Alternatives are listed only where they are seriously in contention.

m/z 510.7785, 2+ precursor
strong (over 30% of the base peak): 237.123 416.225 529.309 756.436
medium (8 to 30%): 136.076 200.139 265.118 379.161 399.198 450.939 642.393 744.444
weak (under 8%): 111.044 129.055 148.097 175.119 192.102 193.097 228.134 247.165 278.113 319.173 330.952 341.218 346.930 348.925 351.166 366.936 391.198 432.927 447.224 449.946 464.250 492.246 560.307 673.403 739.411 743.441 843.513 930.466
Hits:
  TYNILPGSR: firm, 99%
PTMs: none
Chemical formula: C45H73N13O14
Calculated mass: 1019.5400 Da
Precursor mass error: +2.4 ppm
Intensity explained: 85%
From protein: Protein STPG3 (STPG3, Q8N7X2)
Protein's organism: Homo sapiens
Neutral mass: 1019.542 Da
Assigned peaks:
175.119: y1
319.173: y3
416.225: y4
529.309: y5
642.393: y6
756.436: y7
265.118: b2
379.161: b3
492.246: b4
399.198: y4-NH3
739.411: y7-NH3
237.123: a2
351.166: a3
464.250: a4
200.139: NI-CO internal
228.134: NI internal
278.113: YN internal
341.218: NIL internal
391.198: YNI internal
136.076: imm Y

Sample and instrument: organism=Homo sapiens. Ions fragmented via HCD.